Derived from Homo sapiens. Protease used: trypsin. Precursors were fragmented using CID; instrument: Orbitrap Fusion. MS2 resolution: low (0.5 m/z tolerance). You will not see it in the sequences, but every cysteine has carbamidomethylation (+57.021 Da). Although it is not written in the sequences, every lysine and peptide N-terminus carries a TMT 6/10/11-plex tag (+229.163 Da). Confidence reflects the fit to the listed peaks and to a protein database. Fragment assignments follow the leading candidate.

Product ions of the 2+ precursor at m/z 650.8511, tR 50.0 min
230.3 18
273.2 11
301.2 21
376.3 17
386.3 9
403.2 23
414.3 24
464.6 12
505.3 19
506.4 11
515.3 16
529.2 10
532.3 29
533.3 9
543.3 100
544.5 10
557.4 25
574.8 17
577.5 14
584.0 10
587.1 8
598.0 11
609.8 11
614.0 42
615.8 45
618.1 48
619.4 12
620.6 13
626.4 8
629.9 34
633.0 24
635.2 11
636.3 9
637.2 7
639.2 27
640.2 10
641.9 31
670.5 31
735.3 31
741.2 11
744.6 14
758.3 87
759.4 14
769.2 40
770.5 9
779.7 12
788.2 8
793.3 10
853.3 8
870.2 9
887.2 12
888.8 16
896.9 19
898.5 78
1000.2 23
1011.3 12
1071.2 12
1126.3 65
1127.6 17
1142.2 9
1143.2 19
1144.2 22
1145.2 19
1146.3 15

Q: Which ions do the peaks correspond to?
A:
| m/z | ion |
|---|---|
| 403.2 | y_3+ +LDR |
| 532.3 | y_4+ +E |
| 758.3 | y_6+ +PE |
| 301.2 | b_1+ +A |
| 414.3 | b_2+ +L |
| 543.3 | b_3+ +E |
| 898.5 | b_6+ +PEE |
| 273.2 | a_1+ |
| 386.3 | a_2+ |
| 515.3 | a_3+ or y_4-NH3+ |
| 641.9 | parent-H2O++ |
| 533.3 | y_4+ 13C |
| 759.4 | y_6+ 13C |

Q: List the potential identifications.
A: ALEPEELDR
Confidence: 0.99

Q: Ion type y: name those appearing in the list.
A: y3, y4 and y6.

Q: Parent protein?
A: Necdin (NDN, Q99608), residues 170 to 178.